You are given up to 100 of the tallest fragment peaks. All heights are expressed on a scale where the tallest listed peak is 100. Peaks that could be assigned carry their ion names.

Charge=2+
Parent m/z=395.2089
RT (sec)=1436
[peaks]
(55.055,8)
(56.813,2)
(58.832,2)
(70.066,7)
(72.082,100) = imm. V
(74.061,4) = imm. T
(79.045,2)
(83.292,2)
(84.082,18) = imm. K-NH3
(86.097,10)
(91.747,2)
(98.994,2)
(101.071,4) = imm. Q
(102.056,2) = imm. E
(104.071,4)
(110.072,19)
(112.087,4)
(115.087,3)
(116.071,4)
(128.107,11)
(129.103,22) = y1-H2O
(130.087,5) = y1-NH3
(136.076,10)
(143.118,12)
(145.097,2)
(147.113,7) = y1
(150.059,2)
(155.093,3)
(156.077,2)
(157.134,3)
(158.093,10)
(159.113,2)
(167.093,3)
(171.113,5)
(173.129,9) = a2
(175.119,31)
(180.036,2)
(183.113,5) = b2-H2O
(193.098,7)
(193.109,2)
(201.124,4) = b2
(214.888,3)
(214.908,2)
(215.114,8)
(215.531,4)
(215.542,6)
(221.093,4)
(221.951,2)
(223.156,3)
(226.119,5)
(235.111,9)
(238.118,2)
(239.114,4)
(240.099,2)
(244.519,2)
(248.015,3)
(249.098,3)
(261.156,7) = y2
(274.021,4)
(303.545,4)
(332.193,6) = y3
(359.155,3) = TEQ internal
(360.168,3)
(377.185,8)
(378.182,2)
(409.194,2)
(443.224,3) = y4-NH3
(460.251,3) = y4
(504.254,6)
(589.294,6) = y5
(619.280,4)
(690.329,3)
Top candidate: VTEQANK
Conf.: very likely
Chemical formula: C32H56N10O13; Error: +0.5 ppm; Intensity explained: 42%; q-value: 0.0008; Peptide ends: one end was not made by the enzyme

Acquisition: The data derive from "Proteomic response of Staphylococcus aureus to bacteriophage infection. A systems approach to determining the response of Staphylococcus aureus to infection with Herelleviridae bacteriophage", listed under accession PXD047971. Sample origin: Staphylococcus aureus. Cells were lysed with lysostaphin and deoxycholate, reduced with TCEP, alkylated with chloroacetamide, precipitated with chloroform-methanol, digested with trypsin and desalted on C18. Analysis was by nanoLC reversed-phase C18 on a Q Exactive HF-X with nano-ESI. Experimental condition: strain: SA191REV (sequence type 239); material: cells; medium: LB. Enzyme used for proteolysis: trypsin.